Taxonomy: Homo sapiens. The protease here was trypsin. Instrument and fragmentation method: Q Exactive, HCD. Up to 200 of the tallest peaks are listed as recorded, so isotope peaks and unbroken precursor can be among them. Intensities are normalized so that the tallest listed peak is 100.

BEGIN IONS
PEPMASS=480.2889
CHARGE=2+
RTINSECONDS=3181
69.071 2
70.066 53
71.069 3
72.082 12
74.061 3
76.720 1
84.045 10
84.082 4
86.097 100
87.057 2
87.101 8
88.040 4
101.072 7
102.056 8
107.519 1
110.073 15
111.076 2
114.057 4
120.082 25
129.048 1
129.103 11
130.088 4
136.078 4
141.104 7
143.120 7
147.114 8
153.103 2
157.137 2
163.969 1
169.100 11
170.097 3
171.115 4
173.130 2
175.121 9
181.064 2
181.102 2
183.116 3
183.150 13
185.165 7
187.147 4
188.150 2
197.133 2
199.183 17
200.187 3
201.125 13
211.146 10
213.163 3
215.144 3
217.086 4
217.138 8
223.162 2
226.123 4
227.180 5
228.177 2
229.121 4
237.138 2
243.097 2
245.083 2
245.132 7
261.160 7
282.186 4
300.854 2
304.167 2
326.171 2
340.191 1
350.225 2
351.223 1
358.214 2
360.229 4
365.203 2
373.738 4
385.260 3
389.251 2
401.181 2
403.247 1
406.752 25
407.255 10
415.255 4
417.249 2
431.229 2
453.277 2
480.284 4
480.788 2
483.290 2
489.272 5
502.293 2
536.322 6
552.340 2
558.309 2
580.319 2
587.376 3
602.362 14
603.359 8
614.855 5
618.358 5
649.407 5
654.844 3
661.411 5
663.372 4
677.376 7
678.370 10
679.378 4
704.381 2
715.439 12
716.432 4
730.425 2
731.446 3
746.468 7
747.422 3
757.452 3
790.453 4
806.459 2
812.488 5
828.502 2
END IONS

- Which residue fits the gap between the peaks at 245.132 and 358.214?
  Observed difference: 113.082. Matching residue: leucine or isoleucine (L/I). Residue mass: 113.084.

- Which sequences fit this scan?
  FPLIEVNK (0.99)

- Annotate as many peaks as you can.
  imm(L/I) at 86.10, imm(P) at 70.07, y7(2+) at 406.75, imm(F) at 120.08, internal-LI-28 at 199.18, y5 at 602.36, internal-PL-28 at 183.15, internal-EV-28 at 201.13, y6 at 715.44, imm(V) at 72.08, y1-18 at 129.10, imm(E-18) at 84.05, y7(2+)+i at 407.26, internal-PL at 211.15, imm(E) at 102.06, y1 at 147.11, imm(L/I)+i at 87.10, a2 at 217.14, y2 at 261.16, b2 at 245.13, y7 at 812.49, y4 at 489.27, internal-LI at 227.18, imm(K-17) at 84.08, y3 at 360.23, internal-EV at 229.12, precursor(2+) at 480.28, y1-17 at 130.09, internal-LI-28+i at 200.19, imm(P)+i at 71.07, precursor(2+)+i at 480.79, internal-PLIE at 453.28, b3 at 358.21, imm(N) at 87.06

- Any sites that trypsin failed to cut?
  Missed sites: 0.

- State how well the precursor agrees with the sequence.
  The calculated m/z comes out at 480.2817, for an error of +15.1 ppm.

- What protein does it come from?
  Replication protein A 70 kDa DNA-binding subunit (RPA1, P27694), residues 246 to 253.